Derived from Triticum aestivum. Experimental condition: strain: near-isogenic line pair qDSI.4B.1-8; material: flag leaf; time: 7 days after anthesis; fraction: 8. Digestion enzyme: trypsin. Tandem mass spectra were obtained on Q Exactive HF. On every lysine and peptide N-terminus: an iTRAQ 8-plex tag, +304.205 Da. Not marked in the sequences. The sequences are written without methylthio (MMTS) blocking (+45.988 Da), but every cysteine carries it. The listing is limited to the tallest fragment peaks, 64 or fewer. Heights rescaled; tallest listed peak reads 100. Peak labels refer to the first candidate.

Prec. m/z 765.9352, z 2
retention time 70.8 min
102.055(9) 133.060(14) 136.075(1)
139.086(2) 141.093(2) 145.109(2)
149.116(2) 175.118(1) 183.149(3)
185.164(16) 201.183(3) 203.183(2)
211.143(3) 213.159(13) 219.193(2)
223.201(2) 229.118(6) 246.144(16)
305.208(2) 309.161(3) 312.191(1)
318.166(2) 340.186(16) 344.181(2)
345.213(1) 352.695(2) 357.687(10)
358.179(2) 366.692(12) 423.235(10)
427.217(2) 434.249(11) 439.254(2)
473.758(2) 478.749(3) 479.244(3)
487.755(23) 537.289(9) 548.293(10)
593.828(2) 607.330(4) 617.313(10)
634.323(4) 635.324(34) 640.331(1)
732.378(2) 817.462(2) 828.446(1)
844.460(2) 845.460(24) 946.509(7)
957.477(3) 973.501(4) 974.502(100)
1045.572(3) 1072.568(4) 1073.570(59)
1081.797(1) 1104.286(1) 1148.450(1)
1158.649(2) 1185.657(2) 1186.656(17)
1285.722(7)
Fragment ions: 974.502 b6, 1073.570 b7, 635.324 b3, 845.460 b5, 1186.656 b8, 185.164 internal-VI-CO, 246.144 y2, 340.186 internal-PLE, 133.060 y1, 213.159 internal-VI, 434.249 b1, 617.313 b3-H2O, 548.293 b2, 102.055 Imm-E, 1285.722 b9, 946.509 a6, 229.118 y2-NH3, 607.330 a3, 1045.572 a7, 211.143 internal-PL, 183.149 internal-PL-CO, 957.477 b6-NH3, 817.462 a5, 732.378 b4, 305.208 intact tag, 427.217 internal-SPLE, 439.254 internal-PLEV, 345.213 y3
Assignment: ENSPLEVIVIN
Assignment confidence: 99%
Not ruled out: nothing close
Elemental formula: C61[13C]7H115N16[15N]O22; Calculated monoisotopic mass: 1529.8608 Da; Order not shown by the fragments: none